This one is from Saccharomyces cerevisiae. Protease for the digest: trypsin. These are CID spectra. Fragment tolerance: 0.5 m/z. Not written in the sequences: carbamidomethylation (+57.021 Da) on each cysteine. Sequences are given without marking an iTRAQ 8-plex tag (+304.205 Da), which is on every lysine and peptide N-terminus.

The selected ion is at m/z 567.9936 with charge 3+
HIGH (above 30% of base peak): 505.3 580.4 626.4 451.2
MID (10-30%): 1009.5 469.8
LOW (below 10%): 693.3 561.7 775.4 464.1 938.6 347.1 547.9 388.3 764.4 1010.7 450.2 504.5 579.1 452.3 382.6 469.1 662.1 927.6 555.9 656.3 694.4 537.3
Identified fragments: 451.2: y1 +K | 580.4: y2 +E | 693.3: y3 +I | 347.1: y3 2+ | 764.4: y4 +A | 382.6: y4 2+ | 927.6: y5 +Y | 464.1: y5 2+ | 775.4: b4 | 388.3: b4 2+ | 938.6: b5 +Y | 469.8: b5 2+ | 1009.5: b6 +A | 505.3: b6 2+ | 561.7: b7 2+ +I | 626.4: b8 2+ +E | 452.3: y1 13C | 694.4: y3 13C | 1010.7: b6 13C
Peptide: DNQIYAIEK [firm, 99%]
Molecular formula: C62[13C]14H124N18[15N]2O23; Backbone bonds with an ion: 5 of 8; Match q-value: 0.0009; From protein: Nascent polypeptide-associated complex subunit alpha (EGD2, P38879); Location: 44-52